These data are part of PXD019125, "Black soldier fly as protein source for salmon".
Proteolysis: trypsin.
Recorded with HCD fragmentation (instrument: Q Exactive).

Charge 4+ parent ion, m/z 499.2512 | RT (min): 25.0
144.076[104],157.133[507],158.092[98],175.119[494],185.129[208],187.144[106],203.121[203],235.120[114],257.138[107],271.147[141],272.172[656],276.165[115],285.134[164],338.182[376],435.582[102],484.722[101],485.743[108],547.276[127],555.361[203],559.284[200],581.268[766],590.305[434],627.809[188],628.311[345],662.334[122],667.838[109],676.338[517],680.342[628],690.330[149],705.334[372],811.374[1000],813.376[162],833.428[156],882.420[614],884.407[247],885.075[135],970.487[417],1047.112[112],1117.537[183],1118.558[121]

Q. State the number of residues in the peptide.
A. Residues: 16.

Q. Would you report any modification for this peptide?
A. Modifications to report: none.

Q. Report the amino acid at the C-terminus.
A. Residue: arginine (R).

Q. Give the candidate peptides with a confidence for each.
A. NGMLLNPHFHKDWQTR
Confidence: high

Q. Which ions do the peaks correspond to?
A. y10++ 676.338, y1 175.119, y4 590.305, y7 970.487, y5 705.334, y8++ 559.284, y9++ 627.809, y6 833.428, y2 276.165, y7++ 485.743, a2 144.076, y1-NH3 158.092